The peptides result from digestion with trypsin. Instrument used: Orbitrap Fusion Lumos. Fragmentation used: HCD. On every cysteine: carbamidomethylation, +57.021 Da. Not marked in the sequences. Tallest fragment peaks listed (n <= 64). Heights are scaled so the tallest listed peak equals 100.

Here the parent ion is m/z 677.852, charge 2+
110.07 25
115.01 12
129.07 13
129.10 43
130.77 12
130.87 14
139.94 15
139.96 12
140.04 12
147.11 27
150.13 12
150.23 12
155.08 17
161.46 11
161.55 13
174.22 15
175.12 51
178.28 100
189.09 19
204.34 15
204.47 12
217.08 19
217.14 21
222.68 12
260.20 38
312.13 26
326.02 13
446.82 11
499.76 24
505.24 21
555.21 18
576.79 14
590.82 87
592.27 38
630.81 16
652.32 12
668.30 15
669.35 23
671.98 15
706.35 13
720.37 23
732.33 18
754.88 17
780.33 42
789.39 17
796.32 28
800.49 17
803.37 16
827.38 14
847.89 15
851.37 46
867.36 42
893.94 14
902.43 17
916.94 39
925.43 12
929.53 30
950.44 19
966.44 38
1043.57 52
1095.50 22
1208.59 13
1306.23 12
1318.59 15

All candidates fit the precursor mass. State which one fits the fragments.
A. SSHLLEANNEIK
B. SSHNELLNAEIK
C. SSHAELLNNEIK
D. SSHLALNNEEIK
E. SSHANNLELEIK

Choice B (SSHNELLNAEIK). Matched b and y ions: 7 for A, 11 for B, 7 for C, 7 for D and 7 for E.

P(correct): 0.99
Annotation: 110.07 -> immonium H, 129.10 -> y1-H2O, 147.11 -> y1, 260.20 -> y2, 312.13 -> b3, 555.21 -> b5, 590.82 -> y10^2, 668.30 -> b6, 800.49 -> y7, 929.53 -> y8, 1043.57 -> y9, 1095.50 -> b10, 1208.59 -> b11